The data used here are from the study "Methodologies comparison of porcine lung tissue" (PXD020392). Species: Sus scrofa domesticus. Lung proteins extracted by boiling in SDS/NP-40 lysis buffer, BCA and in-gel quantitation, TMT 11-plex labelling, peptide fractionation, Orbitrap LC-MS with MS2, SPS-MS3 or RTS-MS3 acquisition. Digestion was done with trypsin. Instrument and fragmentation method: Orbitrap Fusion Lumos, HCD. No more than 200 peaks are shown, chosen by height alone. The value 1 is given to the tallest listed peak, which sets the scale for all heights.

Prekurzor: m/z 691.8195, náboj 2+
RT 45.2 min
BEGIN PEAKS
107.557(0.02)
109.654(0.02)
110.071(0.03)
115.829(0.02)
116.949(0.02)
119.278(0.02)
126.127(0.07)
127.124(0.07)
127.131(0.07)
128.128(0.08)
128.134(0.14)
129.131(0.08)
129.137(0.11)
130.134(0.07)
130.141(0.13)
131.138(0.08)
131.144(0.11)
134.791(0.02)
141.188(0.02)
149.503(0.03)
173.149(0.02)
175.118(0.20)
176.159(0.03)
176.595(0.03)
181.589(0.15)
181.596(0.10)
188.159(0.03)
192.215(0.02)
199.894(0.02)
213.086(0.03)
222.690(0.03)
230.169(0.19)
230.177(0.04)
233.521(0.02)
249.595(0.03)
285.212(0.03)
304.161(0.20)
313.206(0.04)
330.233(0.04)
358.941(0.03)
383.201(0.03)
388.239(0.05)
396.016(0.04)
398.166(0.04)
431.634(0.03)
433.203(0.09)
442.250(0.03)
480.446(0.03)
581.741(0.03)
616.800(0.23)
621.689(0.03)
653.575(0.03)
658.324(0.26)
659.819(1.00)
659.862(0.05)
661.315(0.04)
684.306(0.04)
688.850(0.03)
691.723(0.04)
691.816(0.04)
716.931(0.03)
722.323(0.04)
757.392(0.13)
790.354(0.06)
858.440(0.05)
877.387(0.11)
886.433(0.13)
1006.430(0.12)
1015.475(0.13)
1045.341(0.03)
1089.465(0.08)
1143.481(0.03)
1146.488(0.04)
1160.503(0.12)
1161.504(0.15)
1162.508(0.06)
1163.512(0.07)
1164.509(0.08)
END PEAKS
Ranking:
- [+229.1629]-M[+15.9949]ESEVEEER - 99%
Elemental formula: C52[13C]4H92N13[15N]O24S | Precursor mass error: +0.7 ppm | Cleavages seen: 7 of 8 | Neutral mass: 1381.624 Da
Fragment matches: tag reporter 126.127; tag reporter 127.124; tag reporter 127.131; tag reporter 128.128; tag reporter 128.134; tag reporter 129.131; tag reporter 129.137; tag reporter 130.134; tag reporter 130.141; tag reporter 131.138; tag reporter 131.144; y1+ 175.118; intact tag 230.169; y2+ 304.161; y3+ 433.203; b2-CH4SO+ 442.250; b4-CH4SO+ 658.324; parent-CH4SO++ 659.819; y5+ 661.315; parent++ 691.816; b4+ 722.323; b5-CH4SO+ 757.392; y6+ 790.354; y7+ 877.387; b6-CH4SO+ 886.433; y8+ 1006.430; b7-CH4SO+ 1015.475